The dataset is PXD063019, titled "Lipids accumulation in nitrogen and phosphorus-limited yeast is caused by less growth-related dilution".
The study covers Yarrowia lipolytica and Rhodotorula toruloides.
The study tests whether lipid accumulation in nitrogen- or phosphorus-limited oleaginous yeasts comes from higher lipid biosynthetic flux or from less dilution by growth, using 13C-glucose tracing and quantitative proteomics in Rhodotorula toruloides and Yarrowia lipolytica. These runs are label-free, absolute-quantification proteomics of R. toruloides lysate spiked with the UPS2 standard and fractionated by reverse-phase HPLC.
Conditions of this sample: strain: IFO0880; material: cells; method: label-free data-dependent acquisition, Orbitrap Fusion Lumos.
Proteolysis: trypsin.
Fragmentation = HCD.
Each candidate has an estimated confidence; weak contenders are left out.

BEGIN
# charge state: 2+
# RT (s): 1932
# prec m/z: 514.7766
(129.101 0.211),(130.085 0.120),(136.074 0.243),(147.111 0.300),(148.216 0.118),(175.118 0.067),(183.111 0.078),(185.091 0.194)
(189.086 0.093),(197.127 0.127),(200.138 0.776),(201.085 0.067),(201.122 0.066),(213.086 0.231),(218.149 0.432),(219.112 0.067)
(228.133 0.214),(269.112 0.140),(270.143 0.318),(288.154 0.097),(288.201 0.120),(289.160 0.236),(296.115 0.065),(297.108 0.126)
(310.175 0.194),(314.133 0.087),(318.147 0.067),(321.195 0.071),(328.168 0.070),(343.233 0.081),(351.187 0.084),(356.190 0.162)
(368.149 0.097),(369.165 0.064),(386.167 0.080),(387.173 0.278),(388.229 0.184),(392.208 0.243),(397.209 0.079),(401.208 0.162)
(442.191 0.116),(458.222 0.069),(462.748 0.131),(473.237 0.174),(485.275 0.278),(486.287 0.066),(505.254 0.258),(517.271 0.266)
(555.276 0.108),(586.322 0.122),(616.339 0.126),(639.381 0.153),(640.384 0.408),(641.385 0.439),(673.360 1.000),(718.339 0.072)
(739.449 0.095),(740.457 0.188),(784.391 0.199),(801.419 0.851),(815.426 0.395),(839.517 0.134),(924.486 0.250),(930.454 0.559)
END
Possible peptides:
1. NLQGVEVGGR [0.99]
Mass error: -2.3 ppm; Share of listed intensity explained: 35%; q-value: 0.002; Measured neutral mass: 1027.539 Da
Matched peaks:
  175.118 y1
  200.138 a2
  228.133 b2
  289.160 y3
  356.190 b3
  388.229 y4
  392.208 y8-H2O++
  401.208 y8++
  517.271 y5
  616.339 y6
  673.360 y7
  784.391 y8-NH3
  801.419 y8